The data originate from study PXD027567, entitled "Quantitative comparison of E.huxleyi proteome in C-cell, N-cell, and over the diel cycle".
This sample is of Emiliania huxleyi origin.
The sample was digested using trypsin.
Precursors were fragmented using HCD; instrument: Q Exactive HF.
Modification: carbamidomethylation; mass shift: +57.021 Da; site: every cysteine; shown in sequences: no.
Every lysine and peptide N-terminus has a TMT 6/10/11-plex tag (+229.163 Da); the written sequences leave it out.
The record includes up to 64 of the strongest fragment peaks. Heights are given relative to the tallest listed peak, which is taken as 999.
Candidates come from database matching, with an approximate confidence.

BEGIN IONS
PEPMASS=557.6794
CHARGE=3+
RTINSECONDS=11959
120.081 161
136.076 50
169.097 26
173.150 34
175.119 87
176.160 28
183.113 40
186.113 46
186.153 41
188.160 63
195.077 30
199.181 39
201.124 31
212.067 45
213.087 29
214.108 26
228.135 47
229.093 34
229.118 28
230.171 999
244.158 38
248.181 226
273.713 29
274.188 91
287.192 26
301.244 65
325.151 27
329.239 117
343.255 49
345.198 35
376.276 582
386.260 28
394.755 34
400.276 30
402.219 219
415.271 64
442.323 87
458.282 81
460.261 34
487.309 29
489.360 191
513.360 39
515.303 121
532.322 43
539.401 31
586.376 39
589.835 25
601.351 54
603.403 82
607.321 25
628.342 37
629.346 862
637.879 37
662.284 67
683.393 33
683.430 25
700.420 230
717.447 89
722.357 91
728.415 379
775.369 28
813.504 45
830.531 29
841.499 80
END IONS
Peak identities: int DI-CO (201.124); int IN (228.135); int NN (229.093); int DI (229.118); cleaved tag (230.171); b1 (287.192); y1 (376.276); b2 (402.219); a3 (487.309); y2 (489.360); b3 (515.303); y3-NH3 (586.376); a4 (601.351); y3 (603.403); b4 (629.346); y4-NH3 (700.420); y4 (717.447); b5 (728.415); y5-NH3 (813.504); y5 (830.531); b6 (841.499)
Assignment: GDINVLLNNLK [firm]
Modifications: only the fixed ones
Formula: C69[13C]8H133N17[15N]2O21
Monoisotopic mass: 1670.0133 Da
Intensity explained: 65%
Bond coverage: 10 of 10
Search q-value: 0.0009
Protein: Protein translocase subunit SecA (secA, Q4G377)
Position in protein: 772-782
Organism: Emiliania huxleyi
Precursor neutral mass: 1670.016 Da